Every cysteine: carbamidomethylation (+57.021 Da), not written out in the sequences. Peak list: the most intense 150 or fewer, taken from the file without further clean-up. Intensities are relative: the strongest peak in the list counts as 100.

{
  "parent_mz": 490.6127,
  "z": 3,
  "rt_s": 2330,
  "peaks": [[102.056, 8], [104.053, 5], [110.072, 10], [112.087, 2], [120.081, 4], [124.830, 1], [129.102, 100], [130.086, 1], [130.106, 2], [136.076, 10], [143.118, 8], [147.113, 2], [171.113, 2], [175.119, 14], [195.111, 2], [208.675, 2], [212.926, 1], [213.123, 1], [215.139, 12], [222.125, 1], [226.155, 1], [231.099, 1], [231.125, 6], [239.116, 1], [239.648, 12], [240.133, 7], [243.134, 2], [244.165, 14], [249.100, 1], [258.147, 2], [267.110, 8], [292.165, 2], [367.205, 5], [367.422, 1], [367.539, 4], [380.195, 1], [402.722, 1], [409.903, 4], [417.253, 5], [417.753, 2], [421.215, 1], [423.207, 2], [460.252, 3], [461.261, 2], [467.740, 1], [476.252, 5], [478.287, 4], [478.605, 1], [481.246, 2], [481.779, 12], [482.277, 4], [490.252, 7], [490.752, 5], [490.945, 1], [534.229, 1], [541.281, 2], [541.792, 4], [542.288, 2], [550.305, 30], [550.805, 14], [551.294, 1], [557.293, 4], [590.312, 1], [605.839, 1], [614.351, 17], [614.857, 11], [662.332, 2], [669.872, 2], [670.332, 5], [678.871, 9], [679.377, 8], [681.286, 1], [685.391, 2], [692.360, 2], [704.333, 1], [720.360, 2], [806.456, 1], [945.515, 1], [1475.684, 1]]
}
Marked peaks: Imm-E 102.056, Imm-H 110.072, Imm-R-NH3 112.087, Imm-F 120.081, y1 175.119, a2 215.139, y3 2+ 239.648, b2 243.134, y8 3+ 367.205, y8 3+ M+1 367.539, internal-HEL 380.195, y9 3+ 409.903, y6 2+ 417.253, y6 2+ M+1 417.753, y3-NH3 461.261, y3 478.287, y7 2+ 481.779, y7 2+ M+1 482.277, y8-NH3 2+ 541.792, y8 2+ 550.305, y8 2+ M+1 550.805, y9-NH3 2+ 605.839, y9 2+ 614.351, y9 2+ M+1 614.857, y10-H2O 2+ 669.872, y10 2+ 678.871, y10 2+ M+1 679.377, y7-NH3 945.515
Ranked matches:
1. LEKHELIEFRR (confidence 99%)
Mods: none
Chemical formula: C66H108N20O18
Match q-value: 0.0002
Protein match: Clathrin heavy chain 1 (CLTC, Q00610)
Location: 1499-1509
Taxon: Homo sapiens
Precursor neutral mass: 1468.816 Da
Residues whose order the peaks leave open: L6-E8, F9-R10

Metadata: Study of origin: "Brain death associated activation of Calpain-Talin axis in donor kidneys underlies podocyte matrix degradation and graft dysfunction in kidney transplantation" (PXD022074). The specimen is from Homo sapiens. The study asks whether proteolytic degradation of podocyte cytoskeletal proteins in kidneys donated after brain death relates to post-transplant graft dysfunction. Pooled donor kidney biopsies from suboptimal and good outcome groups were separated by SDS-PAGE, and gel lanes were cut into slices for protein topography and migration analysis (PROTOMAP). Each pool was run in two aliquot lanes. Sample conditions: run type: fraction series; material: kidney cortex biopsy, pooled; fraction: gel slice 05. Cleavage enzyme: trypsin. MS instrument: Q Exactive HF.